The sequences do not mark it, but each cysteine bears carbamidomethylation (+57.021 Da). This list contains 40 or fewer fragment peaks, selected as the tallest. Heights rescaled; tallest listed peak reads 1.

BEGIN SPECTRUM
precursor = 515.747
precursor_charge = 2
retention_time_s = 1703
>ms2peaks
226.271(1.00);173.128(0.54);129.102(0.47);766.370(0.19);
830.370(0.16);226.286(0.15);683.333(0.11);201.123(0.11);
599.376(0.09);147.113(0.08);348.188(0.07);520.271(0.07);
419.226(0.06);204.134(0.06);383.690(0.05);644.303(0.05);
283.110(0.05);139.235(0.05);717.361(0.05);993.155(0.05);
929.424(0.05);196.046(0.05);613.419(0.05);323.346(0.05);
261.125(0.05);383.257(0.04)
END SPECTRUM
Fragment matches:
129.102 y1-H2O+
147.113 y1+
173.128 a2+
201.123 b2+
204.134 y2+
348.188 y4+
419.226 y5+
520.271 y6+
683.333 y7+
766.370 y8-CH4SO+
830.370 y8+
Ranking:
  SIM[+15.9949]YTAGSGK (99%)
Modifications: oxidation on M3
Elemental formula: C43H71N11O16S
Protein match: Alpha-1,4 glucan phosphorylase (PHOA, Q2VA40)
Neutral mass: 1029.479 Da
Order not shown by the fragments: S1-I2, G7-S8

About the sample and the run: The study's record names Synechocystis sp. PCC 6803 and Chlamydomonas reinhardtii. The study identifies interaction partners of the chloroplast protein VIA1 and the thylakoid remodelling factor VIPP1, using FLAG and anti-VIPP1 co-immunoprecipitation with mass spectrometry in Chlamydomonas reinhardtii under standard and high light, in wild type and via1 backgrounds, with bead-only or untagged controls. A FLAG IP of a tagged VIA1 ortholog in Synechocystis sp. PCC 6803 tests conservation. Sample details: extract: co-immunoprecipitation eluate, in-gel trypsin digest. The proteins had been digested by trypsin. Fragmentation technique: HCD.